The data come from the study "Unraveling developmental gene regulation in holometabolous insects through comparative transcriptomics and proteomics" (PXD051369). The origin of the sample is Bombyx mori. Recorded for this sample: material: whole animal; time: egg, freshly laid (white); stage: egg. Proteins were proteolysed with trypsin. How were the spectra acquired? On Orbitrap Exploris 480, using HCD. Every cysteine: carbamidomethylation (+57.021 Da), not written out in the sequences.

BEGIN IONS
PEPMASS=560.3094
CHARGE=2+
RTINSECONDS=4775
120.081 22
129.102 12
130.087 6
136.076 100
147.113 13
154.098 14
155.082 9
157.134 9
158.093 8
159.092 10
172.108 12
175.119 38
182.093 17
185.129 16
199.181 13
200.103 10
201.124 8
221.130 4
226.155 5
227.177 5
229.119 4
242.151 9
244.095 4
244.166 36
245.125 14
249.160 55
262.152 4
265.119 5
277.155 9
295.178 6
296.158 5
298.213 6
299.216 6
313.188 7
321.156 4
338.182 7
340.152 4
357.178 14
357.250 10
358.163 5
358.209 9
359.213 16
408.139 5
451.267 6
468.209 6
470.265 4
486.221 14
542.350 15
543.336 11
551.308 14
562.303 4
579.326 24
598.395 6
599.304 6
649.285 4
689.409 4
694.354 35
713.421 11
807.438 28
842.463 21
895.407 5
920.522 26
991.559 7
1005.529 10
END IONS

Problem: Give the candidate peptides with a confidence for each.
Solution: QALLDQIYR - 99%

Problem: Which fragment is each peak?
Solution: 136.08: imm. Y | 157.13: int. AL-CO | 158.09: y(1)-NH3 | 172.11: a(2) | 175.12: y(1) | 182.09: b(2)-H2O | 185.13: int. AL | 199.18: int. LL-CO | 200.10: b(2) | 201.12: int. LD-CO | 227.18: int. LL | 229.12: int. LD | 242.15: int. QI | 244.10: int. DQ | 249.16: int. IY-CO | 277.16: int. IY | 295.18: b(3)-H2O | 296.16: b(3)-NH3 | 298.21: int. ALL | 313.19: b(3) | 321.16: y(2)-NH3 | 338.18: y(2) | 357.18: int. LDQ | 451.27: y(3) | 470.27: int. LLDQ | 551.31: prec-H2O^2+ | 562.30: y(4)-NH3 | 579.33: y(4) | 694.35: y(5) | 807.44: y(6) | 920.52: y(7) | 991.56: y(8)